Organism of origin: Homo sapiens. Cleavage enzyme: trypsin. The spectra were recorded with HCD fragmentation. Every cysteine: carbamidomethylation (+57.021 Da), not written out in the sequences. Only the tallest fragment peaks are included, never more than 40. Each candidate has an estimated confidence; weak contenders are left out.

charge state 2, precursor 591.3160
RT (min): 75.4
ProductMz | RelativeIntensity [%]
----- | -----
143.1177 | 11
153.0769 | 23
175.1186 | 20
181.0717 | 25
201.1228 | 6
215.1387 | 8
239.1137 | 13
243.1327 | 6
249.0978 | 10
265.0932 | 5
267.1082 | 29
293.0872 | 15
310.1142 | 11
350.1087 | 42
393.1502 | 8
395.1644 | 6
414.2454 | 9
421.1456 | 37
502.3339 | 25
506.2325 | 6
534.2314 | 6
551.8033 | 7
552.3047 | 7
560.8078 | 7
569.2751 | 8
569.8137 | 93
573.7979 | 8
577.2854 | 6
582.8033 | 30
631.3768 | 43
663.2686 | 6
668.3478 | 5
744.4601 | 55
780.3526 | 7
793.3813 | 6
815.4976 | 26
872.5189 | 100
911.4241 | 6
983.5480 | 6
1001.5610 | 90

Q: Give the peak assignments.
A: 175.1186 = y_1 +R | 502.3339 = y_4 +TLL | 631.3768 = y_5 +E | 744.4601 = y_6 +L | 815.4976 = y_7 +A | 872.5189 = y_8 +G | 1001.5610 = y_9 +E | 181.0717 = b_1 +(carb)-H | 310.1142 = b_2 +E | 983.5480 = y_9-18 | 153.0769 = a_1 | 582.8033 = precursor-17(2+) | 215.1387 = internal-TL | 243.1327 = internal-LE

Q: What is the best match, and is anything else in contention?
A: (carb)-HEGALETLLR (99%)

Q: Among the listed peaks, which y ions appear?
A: y1, y4, y5, y6, y7, y8 and y9.

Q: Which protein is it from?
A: Programmed cell death 6-interacting protein (PDCD6IP, Q8WUM4), residues 61 to 70.